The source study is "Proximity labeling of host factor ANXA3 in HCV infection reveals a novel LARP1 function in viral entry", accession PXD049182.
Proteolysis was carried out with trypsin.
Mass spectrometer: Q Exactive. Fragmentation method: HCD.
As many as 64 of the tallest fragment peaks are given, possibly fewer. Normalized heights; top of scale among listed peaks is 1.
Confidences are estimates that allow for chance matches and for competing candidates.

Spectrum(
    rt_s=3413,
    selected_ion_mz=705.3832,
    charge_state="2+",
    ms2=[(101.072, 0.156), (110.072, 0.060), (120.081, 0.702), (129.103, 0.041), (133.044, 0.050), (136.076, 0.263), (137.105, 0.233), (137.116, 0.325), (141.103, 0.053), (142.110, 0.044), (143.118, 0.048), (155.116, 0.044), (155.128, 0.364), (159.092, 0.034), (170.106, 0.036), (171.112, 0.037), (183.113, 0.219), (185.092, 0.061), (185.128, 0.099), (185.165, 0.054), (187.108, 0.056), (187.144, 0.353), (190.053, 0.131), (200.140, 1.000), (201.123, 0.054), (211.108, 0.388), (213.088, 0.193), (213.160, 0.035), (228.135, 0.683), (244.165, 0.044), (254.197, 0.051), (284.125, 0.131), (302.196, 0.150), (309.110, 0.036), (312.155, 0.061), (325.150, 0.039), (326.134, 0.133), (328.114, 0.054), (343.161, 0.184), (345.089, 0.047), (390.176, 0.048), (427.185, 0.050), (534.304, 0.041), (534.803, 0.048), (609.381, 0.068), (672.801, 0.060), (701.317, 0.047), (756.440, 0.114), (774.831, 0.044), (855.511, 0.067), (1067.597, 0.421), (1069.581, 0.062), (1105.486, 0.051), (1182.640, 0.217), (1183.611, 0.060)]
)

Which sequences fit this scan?
NLDPDVFNQIVK[+8.0142]
ID confidence: 99%
Not ruled out: none

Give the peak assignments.
- 200.14: a2
- 120.08: imm. F
- 228.14: b2
- 1067.60: y9
- 211.11: b2-17
- 155.13: y1
- 137.12: y1-18
- 1182.64: y10
- 213.09: internal DP
- 343.16: b3
- 101.07: imm. Q
- 326.13: b3-17
- 756.44: y6
- 609.38: y5
- 855.51: y7
- 312.16: internal PDV
- 185.09: internal DP-28
- 185.17: internal IV-28
- 328.11: internal DPD
- 254.20: y2
- 427.19: internal DPDV
- 534.80: y9^2 13C
- 390.18: internal FNQ
- 534.30: y9^2
- 325.15: b3-18
- 213.16: internal IV

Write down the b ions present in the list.
b2 and b3.

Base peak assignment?
Peak m/z 200.140 -> a2: the first 2 residues (NL), charge 1+, minus CO.